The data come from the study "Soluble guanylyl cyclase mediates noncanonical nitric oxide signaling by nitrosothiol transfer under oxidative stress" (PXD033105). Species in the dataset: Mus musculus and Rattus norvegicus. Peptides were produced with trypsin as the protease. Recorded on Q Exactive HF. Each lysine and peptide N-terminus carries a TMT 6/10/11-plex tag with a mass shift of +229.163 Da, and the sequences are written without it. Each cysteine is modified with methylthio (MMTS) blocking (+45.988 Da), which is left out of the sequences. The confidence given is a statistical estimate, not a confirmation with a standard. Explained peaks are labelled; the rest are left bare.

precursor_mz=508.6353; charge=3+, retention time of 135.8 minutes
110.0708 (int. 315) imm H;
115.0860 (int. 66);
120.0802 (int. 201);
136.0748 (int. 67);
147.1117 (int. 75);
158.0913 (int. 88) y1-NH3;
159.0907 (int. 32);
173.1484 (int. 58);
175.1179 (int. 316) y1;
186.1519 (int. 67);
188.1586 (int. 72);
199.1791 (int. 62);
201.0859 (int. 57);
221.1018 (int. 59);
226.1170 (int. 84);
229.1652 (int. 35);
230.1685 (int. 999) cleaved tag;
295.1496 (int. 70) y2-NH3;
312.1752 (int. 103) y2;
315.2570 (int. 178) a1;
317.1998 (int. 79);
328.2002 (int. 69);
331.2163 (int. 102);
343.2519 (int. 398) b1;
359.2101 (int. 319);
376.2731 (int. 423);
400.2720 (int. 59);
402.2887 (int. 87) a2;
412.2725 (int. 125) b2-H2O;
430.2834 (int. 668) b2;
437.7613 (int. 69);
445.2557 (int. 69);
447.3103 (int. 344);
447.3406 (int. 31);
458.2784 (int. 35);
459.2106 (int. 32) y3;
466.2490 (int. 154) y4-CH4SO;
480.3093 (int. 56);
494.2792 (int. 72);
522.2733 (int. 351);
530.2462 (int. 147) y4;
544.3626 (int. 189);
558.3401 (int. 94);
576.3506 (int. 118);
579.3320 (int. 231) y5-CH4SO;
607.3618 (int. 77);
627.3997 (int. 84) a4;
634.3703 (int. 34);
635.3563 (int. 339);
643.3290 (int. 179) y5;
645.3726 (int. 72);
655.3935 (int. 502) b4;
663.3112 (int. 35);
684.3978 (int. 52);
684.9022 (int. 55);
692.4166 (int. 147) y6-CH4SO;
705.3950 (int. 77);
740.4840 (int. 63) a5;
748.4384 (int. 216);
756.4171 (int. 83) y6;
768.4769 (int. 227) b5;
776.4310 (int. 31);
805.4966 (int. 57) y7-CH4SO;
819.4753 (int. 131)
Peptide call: ISPQLLLAM(+15.99)HR - 99%
Modifications: oxidation on M9 | Chemical formula: C65[13C]4H119N18[15N]O17S | Error: -1.0 ppm | Matched intensity: 54% | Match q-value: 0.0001